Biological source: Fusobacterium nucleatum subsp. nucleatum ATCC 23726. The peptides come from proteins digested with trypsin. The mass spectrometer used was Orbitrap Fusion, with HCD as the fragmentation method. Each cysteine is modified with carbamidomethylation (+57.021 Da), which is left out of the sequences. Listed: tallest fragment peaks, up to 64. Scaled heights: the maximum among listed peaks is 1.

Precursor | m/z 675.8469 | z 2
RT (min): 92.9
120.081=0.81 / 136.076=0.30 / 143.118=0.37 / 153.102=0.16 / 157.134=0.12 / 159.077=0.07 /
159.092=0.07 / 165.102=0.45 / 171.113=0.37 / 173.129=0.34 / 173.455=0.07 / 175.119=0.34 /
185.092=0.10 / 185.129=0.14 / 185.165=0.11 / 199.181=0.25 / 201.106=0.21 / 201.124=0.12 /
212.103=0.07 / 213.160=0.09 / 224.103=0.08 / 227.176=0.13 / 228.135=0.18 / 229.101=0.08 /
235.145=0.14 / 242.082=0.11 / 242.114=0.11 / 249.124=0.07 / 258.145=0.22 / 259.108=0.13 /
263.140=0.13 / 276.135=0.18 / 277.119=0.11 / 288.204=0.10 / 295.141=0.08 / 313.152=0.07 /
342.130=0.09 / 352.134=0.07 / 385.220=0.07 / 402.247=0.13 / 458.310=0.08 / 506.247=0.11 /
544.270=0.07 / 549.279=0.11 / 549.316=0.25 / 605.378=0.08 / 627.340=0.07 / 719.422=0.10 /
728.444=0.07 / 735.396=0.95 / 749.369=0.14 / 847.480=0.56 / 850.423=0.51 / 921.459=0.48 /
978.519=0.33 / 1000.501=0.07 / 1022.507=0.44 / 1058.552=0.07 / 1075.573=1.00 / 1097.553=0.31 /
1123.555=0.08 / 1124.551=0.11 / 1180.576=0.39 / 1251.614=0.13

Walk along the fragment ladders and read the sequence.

The neutral mass calculated from the precursor m/z 675.8469 and charge 2+ is 1349.679 Da.

y series, read from the C-terminus, starting from water plus a proton (19.018):
y1 175.119: +156.101 = R
y2 288.204: +113.085 = L/I
y3 402.247: +114.043 = N
y4 549.316: +147.069 = F
y5 735.396: +186.080 = W
y6 850.423: +115.027 = D
y7 921.459: +71.036 = A
y8 1022.507: +101.048 = T
y9 1123.555: +101.048 = T
y10 1180.576: +57.021 = G
y11 1251.614: +71.038 = A
Between the last y ion and the whole peptide (MH+): 99.07 = V

b series from the N-terminal end, starting value H+ (1.007):
b2 171.113: +170.106 = perhaps A + V, or G + L/I (order unknown)
b3 228.135: +57.022 = G

Answer: the peptide is VAGTTADWFNIR, with calculated mass 1349.673 Da. The masses do not tell L from I, so that choice is not read from the ladders.

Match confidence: 99%
Fragment annotation: 175.12 [y1+], 288.20 [y2+], 402.25 [y3+], 549.32 [y4+], 735.40 [y5+], 850.42 [y6+], 921.46 [y7+], 1022.51 [y8+], 1123.56 [y9+], 1180.58 [y10+], 1251.61 [y11+], 171.11 [b2+], 228.14 [b3+], 385.22 [y3-NH3+], 153.10 [b2-H2O+], 143.12 [a2+], 159.08 [GT internal], 120.08 [F immonium], 159.09 [W immonium], 1124.55 [y9+ iso1]
Probably mixed in: SIGMYVYLPGNTTHAIMR (3+), giving 201.12 [b2+], 258.15 [b3+], 627.34 [y5+], 1000.50 [y9+], 1097.55 [y10+]